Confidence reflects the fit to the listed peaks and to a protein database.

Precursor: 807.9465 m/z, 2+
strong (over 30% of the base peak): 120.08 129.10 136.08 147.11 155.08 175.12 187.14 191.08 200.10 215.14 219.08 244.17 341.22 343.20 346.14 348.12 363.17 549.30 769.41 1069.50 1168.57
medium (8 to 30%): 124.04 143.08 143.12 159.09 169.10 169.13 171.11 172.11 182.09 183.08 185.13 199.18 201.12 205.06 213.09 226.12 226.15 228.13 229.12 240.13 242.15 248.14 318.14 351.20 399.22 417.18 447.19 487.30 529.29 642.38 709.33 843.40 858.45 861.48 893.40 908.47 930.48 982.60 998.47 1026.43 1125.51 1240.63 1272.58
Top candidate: QAYAQANLLLGDIPK [0.99]
PTMs: none | Chemical formula: C73H119N19O22 | Mass error: +0.5 ppm | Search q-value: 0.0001 | Observed mass: 1613.878 Da
Identified fragments: 129.10 (y1-H2O+); 136.08 (imm(Y)); 147.11 (y1+); 172.11 (a2+); 182.09 (b2-H2O+); 183.08 (b2-NH3+); 200.10 (b2+); 226.15 (y2-H2O+); 244.17 (y2+); 341.22 (internal-NLL); 346.14 (b3-NH3+); 363.17 (b3+); 399.22 (internal-LLGD); 417.18 (b4-NH3+); 529.29 (y5+); 642.38 (y6+); 843.40 (b8-NH3+); 982.60 (y9+); 1240.63 (b12-H2O+)

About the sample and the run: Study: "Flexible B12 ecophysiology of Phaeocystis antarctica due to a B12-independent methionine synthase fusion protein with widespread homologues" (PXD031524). Source species: Phaeocystis antarctica. The peptides result from digestion with trypsin. Analysis was carried out on Q Exactive.